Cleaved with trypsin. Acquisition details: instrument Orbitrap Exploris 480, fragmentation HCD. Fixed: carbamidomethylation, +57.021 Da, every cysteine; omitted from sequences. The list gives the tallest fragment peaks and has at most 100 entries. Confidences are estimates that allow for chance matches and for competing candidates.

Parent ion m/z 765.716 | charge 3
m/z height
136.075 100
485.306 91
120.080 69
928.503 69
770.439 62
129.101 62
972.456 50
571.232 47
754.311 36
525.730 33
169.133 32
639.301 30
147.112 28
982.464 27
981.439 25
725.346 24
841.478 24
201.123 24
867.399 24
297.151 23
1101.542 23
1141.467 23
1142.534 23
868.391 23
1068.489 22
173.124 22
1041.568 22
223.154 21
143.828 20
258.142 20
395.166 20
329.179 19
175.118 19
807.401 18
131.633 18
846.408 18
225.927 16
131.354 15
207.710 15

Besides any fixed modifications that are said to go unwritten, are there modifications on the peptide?
No, nothing to report.

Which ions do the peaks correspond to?
147.112 y1 +K
485.306 y4 +PLQ
770.439 y7 +GID
841.478 y8 +A
928.503 y9 +S
395.166 b3 +HQE
754.311 b6 +PFD
867.399 b7 +I
981.439 b8 +N
1141.467 b9 +C
571.232 b9²⁺
129.101 y1-H2O
258.142 y2-NH3
201.123 int. LS
329.179 int. LSAG
120.080 imm(F)

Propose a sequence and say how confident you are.
HQEPFDINCLLSAGIDPLQK - near certain, 99%